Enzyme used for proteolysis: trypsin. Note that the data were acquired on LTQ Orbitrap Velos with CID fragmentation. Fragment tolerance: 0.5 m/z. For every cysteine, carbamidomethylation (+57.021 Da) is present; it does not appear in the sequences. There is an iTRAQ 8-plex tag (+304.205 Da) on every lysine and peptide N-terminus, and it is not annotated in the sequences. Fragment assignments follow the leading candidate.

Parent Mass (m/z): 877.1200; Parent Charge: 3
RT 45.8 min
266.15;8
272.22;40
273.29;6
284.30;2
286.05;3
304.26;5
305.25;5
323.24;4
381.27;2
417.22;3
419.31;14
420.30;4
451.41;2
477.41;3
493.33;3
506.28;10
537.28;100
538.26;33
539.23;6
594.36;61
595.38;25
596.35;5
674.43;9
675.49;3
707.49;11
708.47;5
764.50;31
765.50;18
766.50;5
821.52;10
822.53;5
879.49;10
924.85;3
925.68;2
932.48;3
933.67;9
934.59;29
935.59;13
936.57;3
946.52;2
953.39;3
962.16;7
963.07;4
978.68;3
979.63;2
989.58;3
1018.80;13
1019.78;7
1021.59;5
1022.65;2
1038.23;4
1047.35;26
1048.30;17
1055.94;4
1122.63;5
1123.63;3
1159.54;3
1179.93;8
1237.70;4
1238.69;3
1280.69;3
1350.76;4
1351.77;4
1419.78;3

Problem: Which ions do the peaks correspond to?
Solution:
ion	m/z
y2	272.22
y5	537.28
y6	594.36
y7	707.49
y8	764.50
b1	419.31
b2	506.28
b4	674.43
b5	821.52
b6	934.59
b7	1021.59
b8	1122.63
b9	1237.70
b10	1350.76
b15++	933.67
b16++	962.16
b17++	1018.80
b18++	1047.35
b1 isotope	420.30
y5 isotope	538.26
y6 isotope	595.38
b4 isotope	675.49
y7 isotope	708.47
y8 isotope	765.50
b5 isotope	822.53
b6 isotope	935.59
b7 isotope	1022.65
b8 isotope	1123.63
b9 isotope	1238.69
b10 isotope	1351.77

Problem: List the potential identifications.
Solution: NSPAFLSTDLGDEDVGLGPPAPR, probability 0.99

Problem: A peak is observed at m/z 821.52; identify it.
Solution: Ion: b5. m/z: 821.52. Corresponds to the first 5 residues (NSPAF), charge 1+.